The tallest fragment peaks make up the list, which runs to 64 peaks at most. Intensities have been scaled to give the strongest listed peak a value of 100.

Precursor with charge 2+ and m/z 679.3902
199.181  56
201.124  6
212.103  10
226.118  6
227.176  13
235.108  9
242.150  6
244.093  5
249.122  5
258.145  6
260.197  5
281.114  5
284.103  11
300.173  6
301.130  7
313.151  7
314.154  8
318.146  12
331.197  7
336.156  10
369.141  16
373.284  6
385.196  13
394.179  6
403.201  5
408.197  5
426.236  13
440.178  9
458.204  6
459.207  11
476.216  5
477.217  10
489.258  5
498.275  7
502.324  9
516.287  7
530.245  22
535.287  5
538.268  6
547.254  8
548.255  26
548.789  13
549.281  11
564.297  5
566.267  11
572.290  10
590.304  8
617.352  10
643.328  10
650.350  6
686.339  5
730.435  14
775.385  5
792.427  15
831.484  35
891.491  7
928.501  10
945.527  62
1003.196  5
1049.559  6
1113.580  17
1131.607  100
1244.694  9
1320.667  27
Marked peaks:
260.197	y2
373.284	y3
502.324	y4
617.352	y5
730.435	y6
831.484	y7
945.527	y8
1131.607	y9
1244.694	y10
227.176	b2
300.173	y5-H2O^2
928.501	y8-NH3
199.181	a2
301.130	int. WN
459.207	int. TLDE
Call: LLWNTLDELLK
Chance of being right: 99%
Runners-up: none close
Formula: C64H104N14O18
Calculated mass: 1356.7653 Da
Error: +0.4 ppm
Share of listed intensity explained: 44%
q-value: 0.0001
From protein: Exocyst complex component SEC3 (SEC3, P33332)
Order not shown by the fragments: L10-K11

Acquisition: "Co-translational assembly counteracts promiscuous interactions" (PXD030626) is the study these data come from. organism=Saccharomyces cerevisiae. Sample conditions: material: affinity pull-down eluate. Proteins were digested with trypsin. MS used: Orbitrap Fusion Lumos. Processing: isotope clusters collapsed and converted to charge 1; other peaks left as measured.